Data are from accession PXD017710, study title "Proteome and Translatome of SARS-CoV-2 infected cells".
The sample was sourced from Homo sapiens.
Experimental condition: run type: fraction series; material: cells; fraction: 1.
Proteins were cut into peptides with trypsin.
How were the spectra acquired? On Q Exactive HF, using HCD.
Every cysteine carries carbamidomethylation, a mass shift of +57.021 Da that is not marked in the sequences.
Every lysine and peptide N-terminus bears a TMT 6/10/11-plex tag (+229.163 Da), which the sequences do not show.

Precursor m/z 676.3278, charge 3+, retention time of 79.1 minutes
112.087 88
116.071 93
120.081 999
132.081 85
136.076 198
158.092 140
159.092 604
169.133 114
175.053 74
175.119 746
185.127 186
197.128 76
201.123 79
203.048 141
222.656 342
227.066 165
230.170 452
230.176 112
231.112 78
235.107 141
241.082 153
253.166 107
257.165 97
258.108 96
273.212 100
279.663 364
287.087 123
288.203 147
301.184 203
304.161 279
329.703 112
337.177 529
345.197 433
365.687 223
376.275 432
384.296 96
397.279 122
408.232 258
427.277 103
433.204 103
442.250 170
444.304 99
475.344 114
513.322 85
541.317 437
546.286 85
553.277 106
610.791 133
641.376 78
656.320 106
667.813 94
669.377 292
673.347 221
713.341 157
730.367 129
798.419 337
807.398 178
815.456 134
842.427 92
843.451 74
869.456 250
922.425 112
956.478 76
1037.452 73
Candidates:
#1 RGDDGIFDDNFIEER (0.99)
PTMs: only the fixed ones | Monoisotopic mass: 2025.9595 Da | Precursor mass error: +1.0 ppm | Bonds covered: 12 of 14 | Specificity: one end was not made by the enzyme | Order not shown by the fragments: R1-D3
Peaks accounted for: 175.119 y1 | 304.161 y2 | 433.204 y3 | 546.286 y4 | 807.398 y6 | 922.425 y7 | 1037.452 y8 | 279.663 b3^2+ | 673.347 b4 | 337.177 b4^2+ | 730.367 b5 | 365.687 b5^2+ | 843.451 b6 | 553.277 b8^2+ | 610.791 b9^2+ | 667.813 b10^2+ | 158.092 y1-17 | 656.320 b4-17 | 713.341 b5-17 | 815.456 a6 | 112.087 immonium R-17 | 120.081 immonium F | 230.170 tag ion